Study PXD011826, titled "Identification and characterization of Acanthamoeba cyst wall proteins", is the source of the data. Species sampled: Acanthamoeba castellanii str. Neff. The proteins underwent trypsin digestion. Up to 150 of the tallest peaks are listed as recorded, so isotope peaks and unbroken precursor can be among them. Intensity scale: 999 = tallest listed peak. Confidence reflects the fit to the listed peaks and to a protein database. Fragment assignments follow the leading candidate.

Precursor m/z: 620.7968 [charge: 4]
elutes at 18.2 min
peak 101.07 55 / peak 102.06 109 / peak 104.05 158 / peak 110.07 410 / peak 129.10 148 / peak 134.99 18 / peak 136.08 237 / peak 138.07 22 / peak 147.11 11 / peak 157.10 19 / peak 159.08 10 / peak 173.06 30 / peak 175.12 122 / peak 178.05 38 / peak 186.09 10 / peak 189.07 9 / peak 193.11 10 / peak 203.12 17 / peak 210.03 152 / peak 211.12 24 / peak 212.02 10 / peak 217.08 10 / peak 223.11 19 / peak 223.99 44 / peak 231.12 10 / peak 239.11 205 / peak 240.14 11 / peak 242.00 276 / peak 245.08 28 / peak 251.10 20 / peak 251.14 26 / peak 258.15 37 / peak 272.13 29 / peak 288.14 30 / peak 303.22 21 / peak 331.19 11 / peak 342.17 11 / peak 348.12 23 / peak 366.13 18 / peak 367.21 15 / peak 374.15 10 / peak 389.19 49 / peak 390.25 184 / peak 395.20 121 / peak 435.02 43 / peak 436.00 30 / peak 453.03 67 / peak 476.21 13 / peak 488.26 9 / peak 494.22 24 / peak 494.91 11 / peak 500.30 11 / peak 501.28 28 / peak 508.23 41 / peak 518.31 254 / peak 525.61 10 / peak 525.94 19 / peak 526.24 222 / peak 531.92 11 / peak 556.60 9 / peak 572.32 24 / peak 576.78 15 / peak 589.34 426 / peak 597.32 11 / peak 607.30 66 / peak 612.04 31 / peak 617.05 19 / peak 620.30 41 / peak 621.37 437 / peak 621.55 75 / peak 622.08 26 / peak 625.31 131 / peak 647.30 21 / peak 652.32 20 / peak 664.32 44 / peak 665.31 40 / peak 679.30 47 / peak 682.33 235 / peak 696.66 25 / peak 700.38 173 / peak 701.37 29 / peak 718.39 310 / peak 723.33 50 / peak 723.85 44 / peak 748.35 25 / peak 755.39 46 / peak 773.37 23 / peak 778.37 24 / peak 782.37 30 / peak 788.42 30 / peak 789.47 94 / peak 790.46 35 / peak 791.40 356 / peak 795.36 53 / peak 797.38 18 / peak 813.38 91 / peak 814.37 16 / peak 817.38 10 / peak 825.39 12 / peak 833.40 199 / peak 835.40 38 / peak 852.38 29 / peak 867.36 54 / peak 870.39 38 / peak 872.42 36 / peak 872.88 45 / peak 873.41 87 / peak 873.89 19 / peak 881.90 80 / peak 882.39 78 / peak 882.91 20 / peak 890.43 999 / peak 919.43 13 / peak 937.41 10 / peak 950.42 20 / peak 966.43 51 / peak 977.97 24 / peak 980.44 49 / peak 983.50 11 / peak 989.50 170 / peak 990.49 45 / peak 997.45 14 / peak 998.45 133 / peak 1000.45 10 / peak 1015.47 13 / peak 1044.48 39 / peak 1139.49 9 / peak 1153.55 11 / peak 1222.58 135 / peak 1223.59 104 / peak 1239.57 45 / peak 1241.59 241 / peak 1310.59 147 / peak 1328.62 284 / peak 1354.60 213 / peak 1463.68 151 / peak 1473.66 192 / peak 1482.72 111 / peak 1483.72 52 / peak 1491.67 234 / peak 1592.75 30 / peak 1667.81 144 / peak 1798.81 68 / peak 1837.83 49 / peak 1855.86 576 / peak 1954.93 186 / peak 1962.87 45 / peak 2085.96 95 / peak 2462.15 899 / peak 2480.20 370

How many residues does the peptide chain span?
Residues: 23.

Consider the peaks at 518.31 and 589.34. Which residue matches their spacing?
The match is alanine (A): gap 71.03, residue mass 71.04.

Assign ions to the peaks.
175.12 -> y1, 303.22 -> y2, 390.25 -> y3, 518.31 -> y4, 589.34 -> y5, 718.39 -> y6, 833.40 -> y7, 890.43 -> y8, 989.50 -> y9, 1482.72 -> y13, 494.91 -> y13^3+, 1667.81 -> y15, 556.60 -> y15^3+, 1855.86 -> y17, 1954.93 -> y18, 977.97 -> y18^2+, 652.32 -> y18^3+, 2085.96 -> y19, 239.11 -> b2, 395.20 -> b4, 526.24 -> b5, 625.31 -> b6, 682.33 -> b7, 813.38 -> b8, 870.39 -> b9, 998.45 -> b10, 1241.59 -> b12, 1328.62 -> b13, 1491.67 -> b14, 881.90 -> b17^2+, 1962.87 -> b19, 500.30 -> y4-H2O, 501.28 -> y4-NH3, 251.14 -> y4-NH3^2+, 572.32 -> y5-NH3, 700.38 -> y6-H2O, 701.37 -> y6-NH3, 872.42 -> y8-H2O, 873.41 -> y8-NH3, 797.38 -> y14-NH3^2+, 919.43 -> y17-H2O^2+, 508.23 -> b5-H2O, 607.30 -> b6-H2O, 664.32 -> b7-H2O, 795.36 -> b8-H2O, 852.38 -> b9-H2O, 980.44 -> b10-H2O, 1473.66 -> b14-H2O, 937.41 -> b18-H2O^2+, 211.12 -> a2, 367.21 -> a4, 597.32 -> a6, 1463.68 -> a14, 129.10 -> internal-GV-CO, 157.10 -> internal-GV, 159.08 -> internal-TG, 173.06 -> internal-GD, 186.09 -> internal-GQ, 189.07 -> internal-GM, 203.12 -> internal-VM-CO, 217.08 -> internal-DE-CO, 223.11 -> internal-SY-CO, 231.12 -> internal-VM, 240.14 -> internal-TGV-H2O, 245.08 -> internal-DE, 251.10 -> internal-SY, 258.15 -> internal-TGV, 272.13 -> internal-VGD, 288.14 -> internal-GVM, 348.12 -> internal-DSY-H2O, 366.13 -> internal-DSY, 374.15 -> internal-GMGQ, 389.19 -> internal-TGVM, 494.22 -> internal-KDSY, 101.07 -> immonium Q, 102.06 -> immonium E, 104.05 -> immonium M, 110.07 -> immonium H, 136.08 -> immonium Y, 814.37 -> b8 M+1, 1483.72 -> y13 M+1

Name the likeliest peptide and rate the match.
#1 HTGVMVGMGQKDSYVGDEAQSKR, 0.99